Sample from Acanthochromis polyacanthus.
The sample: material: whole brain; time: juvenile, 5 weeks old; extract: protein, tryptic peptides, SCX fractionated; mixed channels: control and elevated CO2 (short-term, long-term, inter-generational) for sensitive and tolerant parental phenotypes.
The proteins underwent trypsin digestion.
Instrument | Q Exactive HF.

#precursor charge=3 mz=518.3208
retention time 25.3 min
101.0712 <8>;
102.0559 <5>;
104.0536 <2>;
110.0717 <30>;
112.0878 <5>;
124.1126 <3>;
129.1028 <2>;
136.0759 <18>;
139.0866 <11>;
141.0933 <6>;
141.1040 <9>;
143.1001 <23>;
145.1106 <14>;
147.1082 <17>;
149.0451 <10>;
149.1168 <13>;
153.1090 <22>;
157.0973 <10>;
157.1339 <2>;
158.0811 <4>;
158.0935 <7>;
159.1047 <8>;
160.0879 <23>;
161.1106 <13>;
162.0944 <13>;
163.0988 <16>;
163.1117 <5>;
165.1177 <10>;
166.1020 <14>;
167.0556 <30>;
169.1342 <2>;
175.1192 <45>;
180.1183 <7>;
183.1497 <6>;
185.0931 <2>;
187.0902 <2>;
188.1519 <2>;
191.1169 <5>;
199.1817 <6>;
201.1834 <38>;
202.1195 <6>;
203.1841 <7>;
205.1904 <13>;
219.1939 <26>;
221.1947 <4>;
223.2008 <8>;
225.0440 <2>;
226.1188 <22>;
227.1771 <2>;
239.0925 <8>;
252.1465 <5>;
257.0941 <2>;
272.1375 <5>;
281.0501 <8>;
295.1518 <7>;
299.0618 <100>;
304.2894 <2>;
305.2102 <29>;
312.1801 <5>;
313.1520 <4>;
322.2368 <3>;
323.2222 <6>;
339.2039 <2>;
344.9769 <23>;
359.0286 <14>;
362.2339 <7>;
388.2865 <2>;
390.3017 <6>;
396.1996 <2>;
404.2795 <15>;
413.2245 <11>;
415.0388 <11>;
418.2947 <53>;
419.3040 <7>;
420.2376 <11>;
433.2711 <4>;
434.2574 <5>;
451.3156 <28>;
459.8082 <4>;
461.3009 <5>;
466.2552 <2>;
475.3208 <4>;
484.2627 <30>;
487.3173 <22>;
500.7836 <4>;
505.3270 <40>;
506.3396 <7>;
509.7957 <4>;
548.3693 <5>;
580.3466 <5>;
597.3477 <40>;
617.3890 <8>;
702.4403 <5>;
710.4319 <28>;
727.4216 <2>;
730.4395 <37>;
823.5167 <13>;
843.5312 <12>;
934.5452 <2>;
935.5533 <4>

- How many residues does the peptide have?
  11 residues in total.

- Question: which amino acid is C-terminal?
  Arginine, symbol R.

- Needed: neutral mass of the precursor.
  1551.941 Da, the result of (m/z minus 1.00728) times 3.

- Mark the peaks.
  175.1192 y1 +R | 312.1801 y2 +H | 413.2245 y3 +T | 484.2627 y4 +A | 597.3477 y5 +L | 710.4319 y6 +L | 823.5167 y7 +L | 418.2947 b1 +(itraq8)-I | 505.3270 b2 +S | 730.4395 b4 +PQ | 843.5312 b5 +L | 158.0935 y1-NH3 | 295.1518 y2-NH3 | 396.1996 y3-NH3 | 466.2552 y4-H2O | 934.5452 y8-NH3 | 487.3173 b2-H2O | 390.3017 a1 | 313.1520 SPQ internal | 339.2039 PQL internal | 101.0712 imm Q | 110.0717 imm H | 112.0878 imm R-NH3

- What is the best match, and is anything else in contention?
  (itraq8)-ISPQLLLATHR (confidence 0.99)

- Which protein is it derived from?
  Metal transporter (A0A3Q1FFK3), residues 571 to 581; number of other genes with the same peptide: 1.

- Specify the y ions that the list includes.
  y1, y2, y3, y4, y5, y6 and y7.